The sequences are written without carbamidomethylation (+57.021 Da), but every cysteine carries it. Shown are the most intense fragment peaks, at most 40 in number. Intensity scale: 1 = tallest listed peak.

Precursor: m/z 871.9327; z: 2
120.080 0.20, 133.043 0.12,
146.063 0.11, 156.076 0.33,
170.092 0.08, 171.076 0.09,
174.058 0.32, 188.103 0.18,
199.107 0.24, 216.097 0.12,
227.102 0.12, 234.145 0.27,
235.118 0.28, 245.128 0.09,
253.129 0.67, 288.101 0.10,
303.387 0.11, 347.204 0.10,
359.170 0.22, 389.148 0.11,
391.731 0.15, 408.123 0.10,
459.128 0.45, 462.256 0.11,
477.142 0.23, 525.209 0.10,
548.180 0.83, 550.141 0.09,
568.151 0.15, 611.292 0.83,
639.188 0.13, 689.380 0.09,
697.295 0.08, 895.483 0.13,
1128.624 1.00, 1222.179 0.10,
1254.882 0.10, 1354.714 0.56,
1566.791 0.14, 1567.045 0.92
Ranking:
#1 [Acetyl]-MNTPEPTIQNILDSK [0.99]
Modified residues: acetylation on the N-terminus; Precursor error: -2.8 ppm; Intensity explained: 26%; Cleavages seen: 7 of 14; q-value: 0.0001; Observed mass: 1741.851 Da; Order taken from the database: P4-E5, P6-Q9, N10-I11, L12-D13, S14-K15
Fragment matches: 234.145 y(2), 462.256 y(4), 689.380 y(6), 1128.624 y(10), 1354.714 y(12), 174.058 b(1), 288.101 b(2), 389.148 b(3), 146.063 a(1)

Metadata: The sample under study is from Schistosoma mansoni. Recorded for this sample: material: esophageal fragment of adult worm; time: adult, 45 days after mouse infection. Digestion of the proteins employed trypsin. Instrument = Q Exactive HF.